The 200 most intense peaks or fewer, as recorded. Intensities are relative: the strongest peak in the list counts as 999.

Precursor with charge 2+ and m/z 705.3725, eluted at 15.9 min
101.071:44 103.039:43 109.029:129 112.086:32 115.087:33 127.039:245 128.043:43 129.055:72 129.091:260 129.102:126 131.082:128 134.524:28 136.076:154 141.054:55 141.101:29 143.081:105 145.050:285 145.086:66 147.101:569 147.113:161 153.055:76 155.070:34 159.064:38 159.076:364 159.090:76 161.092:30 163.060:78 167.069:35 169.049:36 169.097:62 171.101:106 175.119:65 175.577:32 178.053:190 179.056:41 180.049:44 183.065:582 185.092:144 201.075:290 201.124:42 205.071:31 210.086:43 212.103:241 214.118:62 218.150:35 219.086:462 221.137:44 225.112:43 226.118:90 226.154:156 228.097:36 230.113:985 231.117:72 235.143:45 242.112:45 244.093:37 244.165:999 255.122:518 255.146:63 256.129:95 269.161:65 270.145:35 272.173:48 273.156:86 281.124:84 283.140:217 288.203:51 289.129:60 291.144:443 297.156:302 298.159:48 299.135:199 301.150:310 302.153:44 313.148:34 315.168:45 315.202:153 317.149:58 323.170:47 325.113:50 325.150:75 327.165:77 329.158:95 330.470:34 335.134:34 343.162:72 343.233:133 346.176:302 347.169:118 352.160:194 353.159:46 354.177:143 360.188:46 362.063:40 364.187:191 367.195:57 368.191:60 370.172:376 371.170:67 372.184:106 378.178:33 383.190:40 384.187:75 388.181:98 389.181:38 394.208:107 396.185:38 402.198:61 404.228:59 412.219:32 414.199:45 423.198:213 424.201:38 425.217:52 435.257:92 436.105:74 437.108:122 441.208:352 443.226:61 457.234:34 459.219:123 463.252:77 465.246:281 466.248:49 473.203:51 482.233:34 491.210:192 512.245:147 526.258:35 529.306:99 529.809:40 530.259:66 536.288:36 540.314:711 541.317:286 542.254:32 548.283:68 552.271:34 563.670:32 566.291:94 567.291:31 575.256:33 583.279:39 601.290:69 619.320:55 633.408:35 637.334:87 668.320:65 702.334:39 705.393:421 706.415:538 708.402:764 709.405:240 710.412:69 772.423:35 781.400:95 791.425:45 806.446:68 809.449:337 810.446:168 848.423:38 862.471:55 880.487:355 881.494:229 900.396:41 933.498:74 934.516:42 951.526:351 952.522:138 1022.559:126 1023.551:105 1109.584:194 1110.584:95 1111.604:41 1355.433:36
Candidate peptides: {"SAAASAAATPAPGAAPK": "99%"}
Mods: none; Formula: C60H100N18O21; Monoisotopic mass: 1408.7310 Da; Error: -0.4 ppm; Backbone bonds with an ion: 12 of 16; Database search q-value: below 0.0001; Taxon: Chlamydomonas reinhardtii; Neutral mass: 1408.730 Da; Residues whose order the peaks leave open: S1-A2, P10-A11, P12-A14
Annotation: 147.113 [y1]; 244.165 [y2]; 315.202 [y3]; 540.314 [y6]; 708.402 [y8]; 809.449 [y9]; 880.487 [y10]; 951.526 [y11]; 1022.559 [y12]; 1109.584 [y13]; 159.076 [b2]; 230.113 [b3]; 301.150 [b4]; 388.181 [b5]; 459.219 [b6]; 530.259 [b7]; 601.290 [b8]; 702.334 [b9]; 129.102 [y1-H2O]; 226.154 [y2-H2O]; 862.471 [y10-H2O]; 212.103 [b3-H2O]; 283.140 [b4-H2O]; 370.172 [b5-H2O]; 441.208 [b6-H2O]; 512.245 [b7-H2O]; 583.279 [b8-H2O]; 131.082 [a2]; 273.156 [a4]; 360.188 [a5]; 115.087 [int(AA-CO)]; 141.101 [int(PA-CO)]; 143.081 [int(AA)]; 169.097 [int(PA)]; 214.118 [int(AAA)]; 226.118 [int(APG)]; 270.145 [int(ATP)]; 297.156 [int(APGA)]; 315.168 [int(AAAT)]; 323.170 [int(PAPG)]; 367.195 [int(TPAP)]; 394.208 [int(PAPGA)]; 465.246 [int(PAPGAA)]; 231.117 [b3 isotope]; 298.159 [int(APGA) isotope]; 302.153 [b4 isotope]; 389.181 [b5 isotope]; 466.248 [int(PAPGAA) isotope]; 541.317 [y6 isotope]; 709.405 [y8 isotope]; 710.412 [y8 2nd isotope]; 810.446 [y9 isotope]; 881.494 [y10 isotope]; 952.522 [y11 isotope]; 1110.584 [y13 isotope]

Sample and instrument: Sample origin: Chlamydomonas reinhardtii. Recorded for this sample: strain: 21gr (CC-1690, mt+); genotype: wild type; material: cilia. The proteins were cleaved with trypsin. Instrument: Q Exactive HF, HCD.